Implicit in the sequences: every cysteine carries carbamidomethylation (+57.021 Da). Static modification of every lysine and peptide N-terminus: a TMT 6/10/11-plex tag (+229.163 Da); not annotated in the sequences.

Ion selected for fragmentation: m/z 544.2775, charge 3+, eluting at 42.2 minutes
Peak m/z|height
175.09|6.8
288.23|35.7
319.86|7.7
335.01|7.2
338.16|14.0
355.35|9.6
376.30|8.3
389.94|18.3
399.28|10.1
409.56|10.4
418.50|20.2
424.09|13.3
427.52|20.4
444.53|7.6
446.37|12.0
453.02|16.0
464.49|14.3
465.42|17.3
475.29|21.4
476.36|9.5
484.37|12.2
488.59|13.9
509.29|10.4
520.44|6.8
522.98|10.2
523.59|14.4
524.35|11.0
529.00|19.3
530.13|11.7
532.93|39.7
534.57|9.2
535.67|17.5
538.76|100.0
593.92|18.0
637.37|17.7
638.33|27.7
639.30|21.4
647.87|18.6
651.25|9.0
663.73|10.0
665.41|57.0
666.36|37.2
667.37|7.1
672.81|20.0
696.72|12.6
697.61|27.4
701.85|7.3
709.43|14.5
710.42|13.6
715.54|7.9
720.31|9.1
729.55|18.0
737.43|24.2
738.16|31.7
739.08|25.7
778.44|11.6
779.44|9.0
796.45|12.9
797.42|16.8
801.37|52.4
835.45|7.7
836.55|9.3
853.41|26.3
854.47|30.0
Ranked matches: {"AYSNLGSAYHYR": "99%"}
PTMs: only the fixed ones
Monoisotopic mass: 1629.8102 Da
Precursor mass error: +0.3 ppm
Share of listed intensity explained: 24%
From protein: Tetratricopeptide repeat protein 28 (TTC28, Q96AY4)
Species: Homo sapiens
Neutral mass: 1629.811 Da
Residues the ladder does not order: S3-N4
Peak labels:
y1: 175.09
y4++: 319.86
y2: 338.16
b6++ or y7-H2O++: 418.50
y7++: 427.52
y11+++: 444.53
b2-H2O: 446.37
b2: 464.49
y3: 475.29
y4: 638.33
b4: 665.41
y5: 709.43
b5: 778.44
y6: 796.45
b6: 835.45
y7: 853.41

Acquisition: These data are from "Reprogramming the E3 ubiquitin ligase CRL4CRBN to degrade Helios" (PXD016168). Sample origin: Homo sapiens. Sample details: run type: fraction series; strain: Jurkat; material: cells; health: T-cell acute lymphoblastic leukemia cell line; time: 4 hours; tmt channels: vehicle (DMSO) x3, ALV1 1 µM, ALV2 1 µM; fraction: 23. The sample was digested using trypsin. Instrument: Orbitrap Fusion Lumos, CID. Fragment m/z values are accurate only to about 0.5.